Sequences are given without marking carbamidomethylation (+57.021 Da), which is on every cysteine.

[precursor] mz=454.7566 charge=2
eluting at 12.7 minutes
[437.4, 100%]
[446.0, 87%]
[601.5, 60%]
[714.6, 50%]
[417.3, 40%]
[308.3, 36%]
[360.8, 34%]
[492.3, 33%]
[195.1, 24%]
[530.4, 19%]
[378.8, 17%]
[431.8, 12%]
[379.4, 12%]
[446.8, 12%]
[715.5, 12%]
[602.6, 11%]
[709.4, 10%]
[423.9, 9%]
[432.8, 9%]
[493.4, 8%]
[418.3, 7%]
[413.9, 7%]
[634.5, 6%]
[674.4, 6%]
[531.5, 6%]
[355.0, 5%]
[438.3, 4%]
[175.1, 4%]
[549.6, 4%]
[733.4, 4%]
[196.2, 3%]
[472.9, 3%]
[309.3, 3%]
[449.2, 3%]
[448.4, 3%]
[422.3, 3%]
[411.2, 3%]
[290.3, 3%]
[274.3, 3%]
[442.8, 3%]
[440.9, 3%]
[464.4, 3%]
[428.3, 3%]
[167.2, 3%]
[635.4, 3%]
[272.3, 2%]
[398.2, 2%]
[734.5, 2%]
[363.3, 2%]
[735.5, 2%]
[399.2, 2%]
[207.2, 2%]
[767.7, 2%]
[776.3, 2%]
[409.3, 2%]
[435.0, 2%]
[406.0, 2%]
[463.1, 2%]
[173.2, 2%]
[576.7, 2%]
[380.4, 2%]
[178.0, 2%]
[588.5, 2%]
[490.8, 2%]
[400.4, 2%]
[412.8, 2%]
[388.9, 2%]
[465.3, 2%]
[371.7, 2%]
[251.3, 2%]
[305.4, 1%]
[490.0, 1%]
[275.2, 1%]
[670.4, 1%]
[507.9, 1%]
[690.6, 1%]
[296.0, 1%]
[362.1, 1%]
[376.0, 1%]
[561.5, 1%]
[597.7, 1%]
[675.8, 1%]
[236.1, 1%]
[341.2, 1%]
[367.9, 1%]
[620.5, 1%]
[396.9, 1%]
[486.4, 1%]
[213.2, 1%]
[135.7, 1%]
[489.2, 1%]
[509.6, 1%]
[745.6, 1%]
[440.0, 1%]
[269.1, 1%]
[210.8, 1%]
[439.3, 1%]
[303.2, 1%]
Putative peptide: GHIALGNAR
Estimated confidence: 99%
Formula: C38H65N15O11 | Theoretical neutral mass: 907.4988 Da | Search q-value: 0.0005 | Residues whose order the peaks leave open: G1-H2, N7-A8
Ions assigned: a2 167.2, y1 175.1, b2 195.1, b3-H2O 290.3, b3 308.3, b4 379.4, b4 iso1 380.4, y4 417.3, y4 iso1 418.3, precursor-H2O^2+ 446.0, b5 492.3, b5 iso1 493.4, y5 530.4, b6 549.6, y6 601.5, y6 iso1 602.6, y7 714.6, y7 iso1 715.5

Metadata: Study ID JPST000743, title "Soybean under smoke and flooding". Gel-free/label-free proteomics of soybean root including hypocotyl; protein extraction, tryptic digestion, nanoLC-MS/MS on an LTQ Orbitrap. Recorded for this sample: organism: Glycine max. The proteins underwent trypsin digestion. MS used: LTQ Orbitrap. The fragment scans are low resolution (about ±0.5 m/z).